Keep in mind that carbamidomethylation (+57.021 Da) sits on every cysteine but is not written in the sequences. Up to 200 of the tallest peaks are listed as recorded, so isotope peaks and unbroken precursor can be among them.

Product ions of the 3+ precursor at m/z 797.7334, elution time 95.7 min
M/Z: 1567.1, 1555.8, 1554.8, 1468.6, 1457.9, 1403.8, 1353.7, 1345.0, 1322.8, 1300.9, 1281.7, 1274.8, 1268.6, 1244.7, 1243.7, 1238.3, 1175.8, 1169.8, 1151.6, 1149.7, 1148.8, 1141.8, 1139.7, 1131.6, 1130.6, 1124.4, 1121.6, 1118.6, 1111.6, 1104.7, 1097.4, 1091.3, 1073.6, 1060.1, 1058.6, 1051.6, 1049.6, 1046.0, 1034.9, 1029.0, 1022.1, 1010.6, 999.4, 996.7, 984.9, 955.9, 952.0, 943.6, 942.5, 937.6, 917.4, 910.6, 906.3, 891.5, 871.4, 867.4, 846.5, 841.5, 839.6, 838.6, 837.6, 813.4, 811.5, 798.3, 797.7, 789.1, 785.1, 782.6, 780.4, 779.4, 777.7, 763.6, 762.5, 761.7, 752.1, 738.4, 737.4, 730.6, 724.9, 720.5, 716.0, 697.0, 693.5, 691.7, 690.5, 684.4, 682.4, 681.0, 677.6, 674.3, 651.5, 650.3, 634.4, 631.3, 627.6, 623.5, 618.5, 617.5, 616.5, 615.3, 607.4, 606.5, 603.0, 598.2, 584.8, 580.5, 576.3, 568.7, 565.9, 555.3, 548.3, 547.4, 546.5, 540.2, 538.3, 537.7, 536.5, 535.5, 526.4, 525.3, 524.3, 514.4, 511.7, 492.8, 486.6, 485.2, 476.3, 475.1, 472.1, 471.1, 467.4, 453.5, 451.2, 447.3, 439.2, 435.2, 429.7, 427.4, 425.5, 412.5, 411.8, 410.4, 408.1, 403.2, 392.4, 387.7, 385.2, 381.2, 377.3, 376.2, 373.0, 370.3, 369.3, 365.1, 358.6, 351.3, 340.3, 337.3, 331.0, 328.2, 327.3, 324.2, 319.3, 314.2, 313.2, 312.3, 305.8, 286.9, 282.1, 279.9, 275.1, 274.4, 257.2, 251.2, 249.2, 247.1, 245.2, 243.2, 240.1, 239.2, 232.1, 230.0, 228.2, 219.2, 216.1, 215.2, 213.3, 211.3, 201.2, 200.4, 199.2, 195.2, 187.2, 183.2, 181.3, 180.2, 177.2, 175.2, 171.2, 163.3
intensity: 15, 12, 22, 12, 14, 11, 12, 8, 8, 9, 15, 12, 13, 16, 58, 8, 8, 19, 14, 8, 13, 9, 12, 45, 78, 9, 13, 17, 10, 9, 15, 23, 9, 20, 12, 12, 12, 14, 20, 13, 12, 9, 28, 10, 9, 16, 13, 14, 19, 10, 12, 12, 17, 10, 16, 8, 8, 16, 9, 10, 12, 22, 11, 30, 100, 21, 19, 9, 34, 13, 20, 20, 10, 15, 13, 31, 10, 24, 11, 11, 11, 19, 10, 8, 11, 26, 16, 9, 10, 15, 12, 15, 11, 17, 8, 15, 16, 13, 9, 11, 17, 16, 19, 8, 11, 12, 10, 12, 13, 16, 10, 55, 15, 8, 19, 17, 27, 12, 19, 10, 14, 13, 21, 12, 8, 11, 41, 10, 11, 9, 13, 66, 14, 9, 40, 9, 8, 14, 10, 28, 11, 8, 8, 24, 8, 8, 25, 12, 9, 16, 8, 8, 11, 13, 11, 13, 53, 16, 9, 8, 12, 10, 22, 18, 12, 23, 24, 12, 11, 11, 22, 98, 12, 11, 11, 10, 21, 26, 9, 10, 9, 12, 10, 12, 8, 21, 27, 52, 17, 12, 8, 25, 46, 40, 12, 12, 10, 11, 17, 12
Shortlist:
1. LPIEVVDAPDVIGMEEHASDVR | 99%
Precursor error: -0.2 ppm
Intensity explained: 23%
Backbone bonds with an ion: 16 of 21
Taxon: Deinococcus radiodurans
Precursor neutral mass: 2390.178 Da
Peak labels:
  274.4 y2
  1130.6 y10
  453.5 b4
  1243.7 y11
  547.4 y5
  211.3 b2
  1131.6 y10 isotope
  476.3 y4
  183.2 a2
  684.4 y6
  1091.3 y20++
  1554.8 y14
  942.5 y8
  1244.7 y11 isotope
  943.6 y8 isotope
  1457.9 y13
  1148.8 b11
  837.6 b8
  1049.6 b10
  1139.7 y21++
  1555.8 y14 isotope
  651.5 b6
  175.2 y1
  548.3 y5 isotope
  1073.6 y9
  1149.7 b11 isotope

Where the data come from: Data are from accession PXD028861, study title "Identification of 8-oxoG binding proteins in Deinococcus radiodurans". This sample is of Deinococcus radiodurans R1 = ATCC 13939 = DSM 20539 origin. Sample conditions: strain: R1 (ATCC 13939); material: whole-cell lysate; genotype: wild type; treatment: 8-oxoG-modified RNA bait; medium: TGY; time: harvested at OD600 0.8; extract: RNA affinity pull-down eluate. Proteins were proteolysed with trypsin. Fragmentation technique: HCD. Fragment tolerance: 0.5 m/z.